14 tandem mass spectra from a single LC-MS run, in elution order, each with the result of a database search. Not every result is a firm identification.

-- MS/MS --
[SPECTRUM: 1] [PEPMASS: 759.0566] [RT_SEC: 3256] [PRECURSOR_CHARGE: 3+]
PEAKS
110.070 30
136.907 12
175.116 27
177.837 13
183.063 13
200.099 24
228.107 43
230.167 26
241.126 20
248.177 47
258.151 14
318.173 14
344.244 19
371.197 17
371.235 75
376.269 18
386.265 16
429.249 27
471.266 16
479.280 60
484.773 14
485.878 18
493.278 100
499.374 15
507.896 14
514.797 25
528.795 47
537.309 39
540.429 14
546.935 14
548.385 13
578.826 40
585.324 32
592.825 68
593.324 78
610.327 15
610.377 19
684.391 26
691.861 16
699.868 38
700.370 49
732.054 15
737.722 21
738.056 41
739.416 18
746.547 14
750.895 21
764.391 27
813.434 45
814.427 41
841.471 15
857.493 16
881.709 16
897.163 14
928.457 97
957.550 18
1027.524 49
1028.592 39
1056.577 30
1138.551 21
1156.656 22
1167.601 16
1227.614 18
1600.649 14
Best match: [+229.1629]-RLQQ[+0.9840]TQAQVDEVVDIM[+15.9949]R
Assignment confidence: 0.75
Other possibilities: [+229.1629]-RLQ[+0.9840]QTQAQVDEVVDIM[+15.9949]R (0.25)
Identified fragments (best match): 493.278 -> b6++, 928.457 -> y8-CH4SO+, 593.324 -> b8++ iso1, 371.235 -> y3-CH4SO+, 592.825 -> b8++, 1027.524 -> y9-CH4SO+, 700.370 -> b10++ iso1, 528.795 -> b7++, 813.434 -> y7-CH4SO+, 738.056 -> prec-CH4SO+++ iso1, 1028.592 -> a7+, 699.868 -> b10++, 585.324 -> y5-CH4SO+, 1056.577 -> b7+, 175.116 -> y1+, 764.391 -> b11++, 429.249 -> b5++, 230.167 -> intact tag, 684.391 -> y6-CH4SO+, 737.722 -> prec-CH4SO+++, 610.377 -> b3-NH3+, 739.416 -> b4-NH3+, 857.493 -> b5+, 386.265 -> b1+, 258.151 -> y2-CH4SO+

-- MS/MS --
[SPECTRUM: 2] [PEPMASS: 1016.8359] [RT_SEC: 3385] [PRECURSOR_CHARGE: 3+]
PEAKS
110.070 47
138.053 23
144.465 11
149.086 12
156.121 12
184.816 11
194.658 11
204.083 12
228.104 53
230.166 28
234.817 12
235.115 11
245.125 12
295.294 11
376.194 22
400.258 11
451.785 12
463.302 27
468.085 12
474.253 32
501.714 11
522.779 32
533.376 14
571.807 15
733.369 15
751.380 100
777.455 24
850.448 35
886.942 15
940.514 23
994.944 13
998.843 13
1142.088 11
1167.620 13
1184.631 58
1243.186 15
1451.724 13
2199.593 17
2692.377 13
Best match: [+229.1629]-RSYDVPPPPM[+15.9949]EPDHPFYSNISK[+229.1629] as its M+1 isotope
Assignment confidence: 0.90
Molecular formula: C133[13C]8H209N31[15N]2O40S
Calculated monoisotopic mass: 3046.5264 Da
Share of listed intensity explained: 56%
Order taken from the database: R1-D4, P8-H14, P15-F16, S18-I20, S21-K22
Identified fragments: 751.380 -> b4+, 1184.631 -> y8+, 110.070 -> immonium H, 850.448 -> b5+, 474.253 -> b6++, 522.779 -> b7++, 230.166 -> intact tag, 463.302 -> y2+, 777.455 -> y5+, 940.514 -> y6+, 376.194 -> b4++, 733.369 -> b4-H2O+, 245.125 -> int PF, 235.115 -> int HP

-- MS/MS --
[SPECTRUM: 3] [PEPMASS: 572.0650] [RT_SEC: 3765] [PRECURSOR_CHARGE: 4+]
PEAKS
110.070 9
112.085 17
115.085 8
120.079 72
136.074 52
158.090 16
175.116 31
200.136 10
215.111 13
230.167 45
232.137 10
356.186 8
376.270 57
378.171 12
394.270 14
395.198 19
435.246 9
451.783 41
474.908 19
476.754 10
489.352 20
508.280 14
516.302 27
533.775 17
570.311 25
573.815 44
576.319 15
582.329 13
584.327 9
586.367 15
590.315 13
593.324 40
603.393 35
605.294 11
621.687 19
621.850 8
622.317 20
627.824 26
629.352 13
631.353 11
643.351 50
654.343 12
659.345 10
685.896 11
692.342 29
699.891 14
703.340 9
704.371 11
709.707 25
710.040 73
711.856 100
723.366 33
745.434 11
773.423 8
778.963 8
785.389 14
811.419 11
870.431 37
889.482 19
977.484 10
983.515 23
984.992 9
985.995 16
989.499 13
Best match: [+229.1629]-SNLDRHNLQDFINIK[+229.1629]
Assignment confidence: 0.99
Molecular formula: C95[13C]8H167N27[15N]2O29
Calculated monoisotopic mass: 2284.2694 Da
Precursor mass error: -16.8 ppm
Share of listed intensity explained: 35%
Order taken from the database: S1-D4, R5-H6
Identified fragments: 711.856 -> b10++, 120.079 -> immonium F, 376.270 -> y1+, 230.167 -> intact tag, 603.393 -> y3+, 489.352 -> y2+, 474.908 -> b10+++, 112.085 -> immonium R-NH3, 533.775 -> b7++, 586.367 -> y3-NH3+, 785.389 -> b11++, 590.315 -> b8++, 654.343 -> b9++, 631.353 -> a4+, 659.345 -> b4+, 476.754 -> b6++, 703.340 -> b10-NH3++, 110.070 -> immonium H, 356.186 -> b7+++

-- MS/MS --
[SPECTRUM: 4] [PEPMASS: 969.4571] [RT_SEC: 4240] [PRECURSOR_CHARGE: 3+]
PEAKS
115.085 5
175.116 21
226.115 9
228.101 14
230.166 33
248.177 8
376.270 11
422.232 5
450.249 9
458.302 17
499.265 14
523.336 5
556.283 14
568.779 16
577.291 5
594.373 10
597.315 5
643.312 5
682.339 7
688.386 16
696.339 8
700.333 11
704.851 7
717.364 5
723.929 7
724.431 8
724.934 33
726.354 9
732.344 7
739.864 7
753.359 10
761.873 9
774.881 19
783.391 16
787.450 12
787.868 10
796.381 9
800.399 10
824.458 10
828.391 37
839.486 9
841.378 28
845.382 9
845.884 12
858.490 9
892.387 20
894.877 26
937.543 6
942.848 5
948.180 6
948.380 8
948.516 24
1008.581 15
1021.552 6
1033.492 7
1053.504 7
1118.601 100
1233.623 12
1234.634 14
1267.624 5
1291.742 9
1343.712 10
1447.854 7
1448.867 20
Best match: [+229.1629]-GYFEDRRPSANC[+47.9847]DPYAVTEAIVR
Assignment confidence: 0.90
Molecular formula: C122[13C]4H193N34[15N]O42S
Calculated monoisotopic mass: 2905.3868 Da
Precursor mass error: -12.8 ppm
Share of listed intensity explained: 45%
Order taken from the database: G1-Y2, P8-A10, T18-E19, A20-V22
Identified fragments: 1118.601 -> y10+, 230.166 -> intact tag, 841.378 -> b5+, 894.877 -> b13++, 175.116 -> y1+, 458.302 -> y4+, 688.386 -> y6+, 568.779 -> b7-NH3++, 1234.634 -> y11+ iso1, 787.450 -> y7+, 1233.623 -> y11+, 753.359 -> b11-NH3++, 726.354 -> b4+, 761.873 -> b11++, 858.490 -> y8+, 450.249 -> b2+, 696.339 -> b10-NH3++, 704.851 -> b10++, 1033.492 -> y18++, 1021.552 -> y9+, 597.315 -> b3+, 577.291 -> b7++

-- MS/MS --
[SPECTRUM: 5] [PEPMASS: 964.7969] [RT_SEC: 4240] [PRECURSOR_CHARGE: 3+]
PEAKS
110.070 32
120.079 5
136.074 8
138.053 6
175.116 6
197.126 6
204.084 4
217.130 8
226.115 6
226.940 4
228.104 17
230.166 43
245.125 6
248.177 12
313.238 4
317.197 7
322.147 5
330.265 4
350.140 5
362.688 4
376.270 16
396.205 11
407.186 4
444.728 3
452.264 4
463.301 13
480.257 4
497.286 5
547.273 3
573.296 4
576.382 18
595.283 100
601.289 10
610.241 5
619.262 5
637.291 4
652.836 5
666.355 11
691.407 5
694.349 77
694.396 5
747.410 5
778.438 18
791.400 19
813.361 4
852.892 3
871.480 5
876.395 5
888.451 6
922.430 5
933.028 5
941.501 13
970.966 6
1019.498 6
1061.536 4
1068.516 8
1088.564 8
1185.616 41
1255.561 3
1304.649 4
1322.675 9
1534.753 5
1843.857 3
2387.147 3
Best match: [+229.1629]-SYDVPPPPM[+15.9949]EPDHPFYSN[+0.9840]ISK[+229.1629]
Assignment confidence: 0.98
Molecular formula: C127[13C]8H196N26[15N]2O40S
Calculated monoisotopic mass: 2891.4093 Da
Precursor mass error: -14.0 ppm
Share of listed intensity explained: 72%
Order taken from the database: P7-E10, P11-D12
Identified fragments: 595.283 -> b3+, 694.349 -> b4+, 230.166 -> intact tag, 1185.616 -> y8+, 110.070 -> immonium H, 791.400 -> b5+, 778.438 -> y5+, 576.382 -> y3+, 376.270 -> y1+, 941.501 -> y6+, 463.301 -> y2+, 666.355 -> a4+, 1322.675 -> y9+, 1088.564 -> y7+, 217.130 -> int PF-CO, 136.074 -> immonium Y, 317.197 -> b1+, 245.125 -> int PF, 197.126 -> int VP, 888.451 -> b6+, 610.241 -> int PFYSN[+0.9840], 120.079 -> immonium F, 652.836 -> y9-H2O++, 350.140 -> int PDH, 691.407 -> y4+, 1534.753 -> y11+, 480.257 -> b2+, 452.264 -> a2+

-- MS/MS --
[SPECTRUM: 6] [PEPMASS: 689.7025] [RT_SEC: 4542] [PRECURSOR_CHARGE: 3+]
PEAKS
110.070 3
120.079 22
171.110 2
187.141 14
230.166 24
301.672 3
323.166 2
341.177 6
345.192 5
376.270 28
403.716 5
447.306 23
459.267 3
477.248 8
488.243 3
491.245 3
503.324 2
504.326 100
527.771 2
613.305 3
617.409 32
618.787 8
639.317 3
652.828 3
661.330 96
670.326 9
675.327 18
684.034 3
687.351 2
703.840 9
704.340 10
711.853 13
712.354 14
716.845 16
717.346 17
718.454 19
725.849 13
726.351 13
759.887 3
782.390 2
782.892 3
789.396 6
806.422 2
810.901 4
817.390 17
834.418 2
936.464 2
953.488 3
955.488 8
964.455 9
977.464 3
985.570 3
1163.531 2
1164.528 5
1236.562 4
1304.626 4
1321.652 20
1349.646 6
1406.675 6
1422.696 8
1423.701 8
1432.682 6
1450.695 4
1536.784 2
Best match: [+229.1629]-DREGFFTN[-17.0265]GLTLGAK[+229.1629]
Assignment confidence: 0.70
Identified fragments: 504.326 -> y3+, 617.409 -> y4+, 376.270 -> y1+, 230.166 -> intact tag, 447.306 -> y2+, 120.079 -> immonium F, 1321.652 -> a10+, 718.454 -> y5+, 675.327 -> b10++, 717.346 -> b11-H2O++ iso1, 817.390 -> b5-NH3+, 716.845 -> b11-H2O++, 726.351 -> b11++ iso1, 725.849 -> b11++, 670.326 -> b4-NH3+, 964.455 -> b6-NH3+, 1423.701 -> a11+ iso1, 618.787 -> b9++, 1422.696 -> a11+, 1349.646 -> b10+, 1432.682 -> b11-H2O+, 345.192 -> b1+, 1236.562 -> b9+, 1450.695 -> b11+, 810.901 -> b13++, 782.892 -> b12++ iso1, 613.305 -> b3-NH3+, 491.245 -> b6++, 985.570 -> y8+, 782.390 -> b12++, 806.422 -> a5+, 834.418 -> b5+, 687.351 -> b4+, 171.110 -> int GL

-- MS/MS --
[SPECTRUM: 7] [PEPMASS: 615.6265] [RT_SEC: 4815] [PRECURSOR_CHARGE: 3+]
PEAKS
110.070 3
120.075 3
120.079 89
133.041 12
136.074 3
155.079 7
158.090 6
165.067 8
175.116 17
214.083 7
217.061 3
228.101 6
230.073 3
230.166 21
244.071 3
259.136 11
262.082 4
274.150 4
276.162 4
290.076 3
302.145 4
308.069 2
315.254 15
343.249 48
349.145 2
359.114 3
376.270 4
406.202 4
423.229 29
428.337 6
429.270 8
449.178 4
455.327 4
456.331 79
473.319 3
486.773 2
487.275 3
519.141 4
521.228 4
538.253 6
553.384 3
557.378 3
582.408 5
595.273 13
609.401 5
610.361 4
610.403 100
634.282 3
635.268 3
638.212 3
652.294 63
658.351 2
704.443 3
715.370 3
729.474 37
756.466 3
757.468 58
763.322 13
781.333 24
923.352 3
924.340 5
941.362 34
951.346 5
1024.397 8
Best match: [+229.1629]-IIPGFM[+15.9949]C[+57.0215]Q[+0.9840]GGDFTR
Assignment confidence: 0.99
Molecular formula: C78[13C]4H126N19[15N]O24S2
Calculated monoisotopic mass: 1843.8800 Da
Precursor mass error: -12.1 ppm
Share of listed intensity explained: 88%
Order taken from the database: none
Identified fragments: 610.403 -> b4+, 120.079 -> immonium F, 456.331 -> b2+, 652.294 -> y6+, 757.468 -> b5+, 343.249 -> b1+, 729.474 -> a5+, 941.362 -> y8+, 423.229 -> y3+, 781.333 -> y7+, 230.166 -> intact tag, 175.116 -> y1+, 315.254 -> a1+, 763.322 -> y7-H2O+, 595.273 -> y5+, 133.041 -> immonium C(cam), 259.136 -> y2-NH3+, 1024.397 -> y9-CH4SO+, 155.079 -> int PG, 538.253 -> y4+, 158.090 -> y1-NH3+, 428.337 -> a2+, 924.340 -> y8-NH3+, 582.408 -> a4+, 449.178 -> int PGFM[+15.9949], 406.202 -> y3-NH3+, 302.145 -> int PGF, 262.082 -> int C[+57.0215]Q[+0.9840]-CO, 276.162 -> y2+, 521.228 -> y4-NH3+, 290.076 -> int C[+57.0215]Q[+0.9840], 553.384 -> b3+, 635.268 -> y6-NH3+, 634.282 -> y6-H2O+, 230.073 -> int GGD, 359.114 -> int Q[+0.9840]GGD, 923.352 -> y8-H2O+, 308.069 -> int M[+15.9949]C[+57.0215]

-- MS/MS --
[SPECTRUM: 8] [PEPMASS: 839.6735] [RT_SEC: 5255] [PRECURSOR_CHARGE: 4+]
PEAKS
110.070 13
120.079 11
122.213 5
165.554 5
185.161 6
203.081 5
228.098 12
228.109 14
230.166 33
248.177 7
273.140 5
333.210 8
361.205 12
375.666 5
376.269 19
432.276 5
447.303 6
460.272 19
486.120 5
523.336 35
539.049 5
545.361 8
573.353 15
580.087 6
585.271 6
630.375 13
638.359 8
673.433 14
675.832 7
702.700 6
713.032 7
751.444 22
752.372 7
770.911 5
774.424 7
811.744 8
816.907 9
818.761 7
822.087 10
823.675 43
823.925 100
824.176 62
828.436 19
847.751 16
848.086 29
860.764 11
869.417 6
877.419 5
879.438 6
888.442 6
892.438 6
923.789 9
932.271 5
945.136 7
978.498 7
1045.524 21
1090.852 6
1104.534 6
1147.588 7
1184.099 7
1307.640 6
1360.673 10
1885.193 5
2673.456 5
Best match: [+229.1629]-MVIGM[+15.9949]DVAASEFYRD[-18.0106]GK[+229.1629]YDLDFK[+229.1629]
Assignment confidence: 0.35
Other possibilities: [+229.1629]-MVIGM[+15.9949]DVAASEFYRDGK[+229.1629]YD[-18.0106]LDFK[+229.1629] (0.35); [+229.1629]-MVIGM[+15.9949]DVAAS[-18.0106]EFYRDGK[+229.1629]YDLDFK[+229.1629] (0.10)
Identified fragments (best match): 823.925 -> prec-CH4SO++++ iso1, 824.176 -> prec-CH4SO++++ iso2, 823.675 -> prec-CH4SO++++, 523.336 -> y2+, 230.166 -> intact tag, 751.444 -> y4+, 828.436 -> b6-CH4SO+, 460.272 -> b2+, 376.269 -> y1+, 573.353 -> b3+, 630.375 -> b4+, 361.205 -> b1+, 120.079 -> immonium F, 822.087 -> y17+++, 545.361 -> a3+, 333.210 -> a1+, 638.359 -> y3+, 1147.588 -> y15++, 892.438 -> b6+, 770.911 -> y9++, 432.276 -> a2+

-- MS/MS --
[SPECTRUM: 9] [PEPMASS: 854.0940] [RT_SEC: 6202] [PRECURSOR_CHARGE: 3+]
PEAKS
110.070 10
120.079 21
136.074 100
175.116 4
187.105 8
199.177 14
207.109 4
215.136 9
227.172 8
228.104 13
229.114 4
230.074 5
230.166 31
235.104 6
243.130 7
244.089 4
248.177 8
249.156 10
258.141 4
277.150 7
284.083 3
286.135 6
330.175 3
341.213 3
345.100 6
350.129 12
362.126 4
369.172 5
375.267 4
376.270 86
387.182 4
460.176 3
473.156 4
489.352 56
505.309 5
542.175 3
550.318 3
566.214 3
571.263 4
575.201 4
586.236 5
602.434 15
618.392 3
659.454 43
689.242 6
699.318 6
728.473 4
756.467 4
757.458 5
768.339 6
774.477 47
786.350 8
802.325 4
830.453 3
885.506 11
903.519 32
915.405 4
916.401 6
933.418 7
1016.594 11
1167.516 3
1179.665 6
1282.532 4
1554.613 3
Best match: IINDDQSFYADVYLEDGLIK[+229.1629]
Assignment confidence: 0.99
Molecular formula: C114[13C]4H179N24[15N]O38
Calculated monoisotopic mass: 2559.2947 Da
Precursor mass error: -13.5 ppm
Share of listed intensity explained: 83%
Order taken from the database: Y9-A10
Identified fragments: 136.074 -> immonium Y, 376.270 -> y1+, 489.352 -> y2+, 774.477 -> y5+, 659.454 -> y4+, 903.519 -> y6+, 230.166 -> intact tag, 120.079 -> immonium F, 602.434 -> y3+, 199.177 -> a2+, 350.129 -> int YAD, 885.506 -> y6-H2O+, 1016.594 -> y7+, 249.156 -> int YL-CO, 215.136 -> int LE-CO, 227.172 -> b2+, 786.350 -> b7+, 277.150 -> int YL, 933.418 -> b8+, 243.130 -> int LE, 286.135 -> int ADV, 699.318 -> b6+, 768.339 -> b7-H2O+, 345.100 -> int NDD, 235.104 -> int SF, 1179.665 -> y8+, 230.074 -> int ND, 757.458 -> y5-NH3+, 473.156 -> int NDDQ, 1282.532 -> b11+, 571.263 -> b5+, 756.467 -> y5-H2O+, 244.089 -> int DQ, 207.109 -> int SF-CO, 915.405 -> b8-H2O+, 341.213 -> b3+, 1167.516 -> b10+

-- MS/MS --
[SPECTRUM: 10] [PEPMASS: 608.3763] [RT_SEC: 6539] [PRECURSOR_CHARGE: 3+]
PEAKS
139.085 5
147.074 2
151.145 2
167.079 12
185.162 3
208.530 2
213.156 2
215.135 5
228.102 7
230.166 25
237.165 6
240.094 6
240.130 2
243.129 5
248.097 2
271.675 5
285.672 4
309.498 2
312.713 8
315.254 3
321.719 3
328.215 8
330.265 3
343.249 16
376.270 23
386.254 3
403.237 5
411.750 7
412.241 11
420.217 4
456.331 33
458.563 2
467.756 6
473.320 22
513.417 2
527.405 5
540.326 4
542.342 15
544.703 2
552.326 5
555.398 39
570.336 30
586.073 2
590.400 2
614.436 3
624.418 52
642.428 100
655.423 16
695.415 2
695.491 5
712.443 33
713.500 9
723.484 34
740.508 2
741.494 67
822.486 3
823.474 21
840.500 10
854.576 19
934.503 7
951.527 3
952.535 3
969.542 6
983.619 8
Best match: [+229.1629]-LLVSVLEQGLS[-18.0106]PK[+229.1629]
Assignment confidence: 0.90
Molecular formula: C79[13C]8H149N17[15N]2O22
Calculated monoisotopic mass: 1822.1334 Da
Precursor mass error: -14.4 ppm
Share of listed intensity explained: 84%
Order taken from the database: none
Identified fragments: 642.428 -> b4+, 741.494 -> b5+, 624.418 -> b4-H2O+, 555.398 -> b3+, 723.484 -> b5-H2O+, 456.331 -> b2+, 712.443 -> y5+, 230.166 -> intact tag, 376.270 -> y1+, 473.320 -> y2+, 823.474 -> y6-NH3+, 854.576 -> b6+, 655.423 -> y4+, 343.249 -> b1+, 542.342 -> y3+, 167.079 -> int S[-18.0106]P, 412.241 -> y6-NH3++, 840.500 -> y6+, 713.500 -> a5+, 983.619 -> b7+, 328.215 -> y4++, 411.750 -> y6-H2O++, 969.542 -> y7+, 237.165 -> y2++, 527.405 -> a3+, 243.129 -> int LE, 215.135 -> int LE-CO, 271.675 -> y3++, 139.085 -> int S[-18.0106]P-CO, 614.436 -> a4+, 952.535 -> y7-H2O+ iso1, 951.527 -> y7-H2O+, 315.254 -> a1+, 185.162 -> int LV-CO, 822.486 -> y6-H2O+, 695.415 -> y5-NH3+, 213.156 -> int LV, 240.130 -> int GLS[-18.0106]

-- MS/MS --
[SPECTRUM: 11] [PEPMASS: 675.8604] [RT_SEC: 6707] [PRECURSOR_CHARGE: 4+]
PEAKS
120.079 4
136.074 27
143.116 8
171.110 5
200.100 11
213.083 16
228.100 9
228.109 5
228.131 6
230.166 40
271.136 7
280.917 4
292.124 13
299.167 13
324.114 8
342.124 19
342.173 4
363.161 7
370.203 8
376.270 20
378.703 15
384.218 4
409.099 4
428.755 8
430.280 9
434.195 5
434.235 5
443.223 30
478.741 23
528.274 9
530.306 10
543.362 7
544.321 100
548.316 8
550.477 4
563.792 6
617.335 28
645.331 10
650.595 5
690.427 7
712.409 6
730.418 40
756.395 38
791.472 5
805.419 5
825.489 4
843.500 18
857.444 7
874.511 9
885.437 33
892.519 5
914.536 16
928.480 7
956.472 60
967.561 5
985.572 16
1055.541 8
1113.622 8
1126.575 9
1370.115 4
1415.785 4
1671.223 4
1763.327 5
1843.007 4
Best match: [+229.1629]-SINPDEAVAYGAAVQAAILS[-18.0106]GDK[+229.1629]
Assignment confidence: 0.75
Other possibilities: [+229.1629]-SINPDEAVAYGAAVQAAILSGD[-18.0106]K[+229.1629] (0.10)
Identified fragments (best match): 544.321 -> b3+, 956.472 -> b7+, 230.166 -> intact tag, 730.418 -> y5+, 756.395 -> b5+, 885.437 -> b6+, 617.335 -> y4+, 136.074 -> immonium Y, 376.270 -> y1+, 342.124 -> int PDE, 843.500 -> y6+, 213.083 -> int PD, 914.536 -> y7+, 985.572 -> y8+, 292.124 -> int AYG, 299.167 -> int AVQ, 200.100 -> int QA, 530.306 -> y3-H2O+, 430.280 -> b2+, 1126.575 -> b9+, 548.316 -> y3+, 1055.541 -> b8+, 143.116 -> int AV-CO, 1113.622 -> y9+, 370.203 -> int AAVQ, 324.114 -> int PDE-H2O, 928.480 -> a7+, 857.444 -> a6+, 363.161 -> int AYGA, 271.136 -> int QAA, 712.409 -> y5-H2O+, 228.131 -> int IN, 171.110 -> int AV, 967.561 -> y8-H2O+, 825.489 -> y6-H2O+, 384.218 -> int QAAI

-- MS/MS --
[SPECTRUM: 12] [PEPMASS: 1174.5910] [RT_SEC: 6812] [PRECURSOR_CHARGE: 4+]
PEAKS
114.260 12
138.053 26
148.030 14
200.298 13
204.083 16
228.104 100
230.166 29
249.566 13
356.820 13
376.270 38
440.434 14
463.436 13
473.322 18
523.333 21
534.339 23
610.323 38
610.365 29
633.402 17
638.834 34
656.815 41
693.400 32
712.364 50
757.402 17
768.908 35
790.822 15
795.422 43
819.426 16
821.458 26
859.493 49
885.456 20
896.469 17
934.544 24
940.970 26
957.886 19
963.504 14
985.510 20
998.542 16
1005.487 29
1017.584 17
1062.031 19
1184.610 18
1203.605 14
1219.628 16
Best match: [+229.1629]-K[+229.1629]IDSDSDGFLTENELSQWIQMSFK[+229.1629]HYAMQEAK[+229.1629] as its M+2 isotope
Assignment confidence: 0.75
Identified fragments: 712.364 -> b9++, 376.270 -> y1+, 610.323 -> b7++, 768.908 -> b10++, 638.834 -> b8++, 1005.487 -> b14++, 230.166 -> intact tag, 940.970 -> b13++, 1062.031 -> b15++, 1017.584 -> b5+, 819.426 -> b11++, 1219.628 -> b7+

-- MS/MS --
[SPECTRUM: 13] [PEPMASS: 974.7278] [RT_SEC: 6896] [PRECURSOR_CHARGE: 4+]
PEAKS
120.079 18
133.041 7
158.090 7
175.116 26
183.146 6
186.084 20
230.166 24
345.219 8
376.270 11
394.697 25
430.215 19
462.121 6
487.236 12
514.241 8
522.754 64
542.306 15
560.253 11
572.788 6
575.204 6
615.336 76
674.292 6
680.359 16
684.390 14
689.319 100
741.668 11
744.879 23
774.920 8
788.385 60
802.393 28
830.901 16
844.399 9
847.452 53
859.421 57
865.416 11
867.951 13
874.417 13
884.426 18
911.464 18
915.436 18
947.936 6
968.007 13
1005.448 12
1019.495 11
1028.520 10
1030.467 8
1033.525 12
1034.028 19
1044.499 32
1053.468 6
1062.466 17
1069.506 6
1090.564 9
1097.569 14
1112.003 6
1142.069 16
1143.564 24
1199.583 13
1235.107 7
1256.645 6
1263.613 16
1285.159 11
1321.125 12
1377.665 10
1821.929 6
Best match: [+229.1629]-AEGSDVANAVLDGADCIMLSGETAK[+229.1629]GDYPLEAVR
Assignment confidence: 0.90
Molecular formula: C160[13C]8H273N41[15N]2O58S2
Calculated monoisotopic mass: 3894.9385 Da
Precursor mass error: -14.5 ppm
Share of listed intensity explained: 45%
Order taken from the database: A1-D5, N8-A9, D12-I17, G21-E22, T23-K25, G26-D27, P29-E31, A32-V33
Identified fragments: 689.319 -> b5+, 788.385 -> b6+, 859.421 -> b7+, 847.452 -> y7+, 1044.499 -> b9+, 175.116 -> y1+, 230.166 -> intact tag, 1143.564 -> b10+, 1034.028 -> y17++ iso1, 911.464 -> y15++, 680.359 -> y10-NH3++, 684.390 -> y6+, 867.951 -> y14++, 968.007 -> y16++, 1033.525 -> y17++, 1019.495 -> y9+, 774.920 -> y12++, 345.219 -> y3+, 158.090 -> y1-NH3+, 1256.645 -> b11+, 1821.929 -> y15+

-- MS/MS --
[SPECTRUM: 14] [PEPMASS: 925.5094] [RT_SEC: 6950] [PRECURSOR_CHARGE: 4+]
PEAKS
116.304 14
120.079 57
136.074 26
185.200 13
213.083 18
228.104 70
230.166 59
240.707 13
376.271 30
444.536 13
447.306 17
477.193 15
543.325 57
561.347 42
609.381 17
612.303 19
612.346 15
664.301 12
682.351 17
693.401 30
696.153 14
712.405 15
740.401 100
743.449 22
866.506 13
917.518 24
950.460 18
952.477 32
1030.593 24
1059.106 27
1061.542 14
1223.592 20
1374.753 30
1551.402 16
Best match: [+229.1629]-ELAS[-18.0106]QPDVDGFLVGGASLK[+229.1629]PEFVDIINAK[+229.1629]
Assignment confidence: 0.35
Identified fragments: 740.401 -> b5+, 230.166 -> intact tag, 543.325 -> b3+, 120.079 -> immonium F, 561.347 -> y3+, 952.477 -> b7+, 376.271 -> y1+, 1374.753 -> y10+, 1059.106 -> y16++, 1030.593 -> y15++, 1223.592 -> b10+, 213.083 -> int PD, 447.306 -> y2+, 712.405 -> a5+, 612.346 -> b4+, 866.506 -> y11++

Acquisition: Taxon: Mus musculus. Recorded for this sample: run type: fraction series; material: striatum; mixed conditions: vehicle + L-dopa and sitagliptin + L-dopa; fraction: fraction 11. The peptides result from digestion with trypsin. Spectra were acquired by HCD fragmentation; the instrument was Orbitrap Exploris 240.